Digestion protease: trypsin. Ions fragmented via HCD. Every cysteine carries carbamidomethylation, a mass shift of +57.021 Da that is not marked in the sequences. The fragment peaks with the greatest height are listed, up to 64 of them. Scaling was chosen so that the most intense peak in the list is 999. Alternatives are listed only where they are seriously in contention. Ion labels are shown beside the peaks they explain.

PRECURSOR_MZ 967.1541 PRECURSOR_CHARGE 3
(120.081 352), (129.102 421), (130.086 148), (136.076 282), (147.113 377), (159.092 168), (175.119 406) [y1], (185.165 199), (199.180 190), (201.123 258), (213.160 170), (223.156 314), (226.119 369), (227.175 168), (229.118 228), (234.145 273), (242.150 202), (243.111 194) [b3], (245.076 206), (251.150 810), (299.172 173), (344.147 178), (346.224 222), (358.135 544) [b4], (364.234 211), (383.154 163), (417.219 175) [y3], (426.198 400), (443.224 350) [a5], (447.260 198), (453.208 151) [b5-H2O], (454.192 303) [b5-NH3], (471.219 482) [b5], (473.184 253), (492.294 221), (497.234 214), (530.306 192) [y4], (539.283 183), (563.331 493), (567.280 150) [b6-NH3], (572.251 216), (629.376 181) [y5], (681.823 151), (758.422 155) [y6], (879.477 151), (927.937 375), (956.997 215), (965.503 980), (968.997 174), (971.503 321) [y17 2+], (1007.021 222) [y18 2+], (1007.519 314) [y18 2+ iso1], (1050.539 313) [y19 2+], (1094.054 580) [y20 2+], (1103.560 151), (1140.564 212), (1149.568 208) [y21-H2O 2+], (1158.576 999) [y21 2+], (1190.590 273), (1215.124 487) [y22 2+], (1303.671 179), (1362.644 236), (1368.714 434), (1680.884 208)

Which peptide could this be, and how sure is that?
AGNDLIESSAGEEASNLQNKLEVLNQR
Match confidence: high

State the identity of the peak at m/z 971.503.
You are looking at y17 2+ at m/z 971.503, which corresponds to the last 17 residues (GEEASNLQNKLEVLNQR), charge 2+.

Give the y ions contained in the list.
y1, y3, y4, y5, y6, y17, y18, y19, y20, y21 and y22.

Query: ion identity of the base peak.
Identity of m/z 1158.576: y21 2+ - the last 21 residues (ESSAGEEASNLQNKLEVLNQR), charge 2+.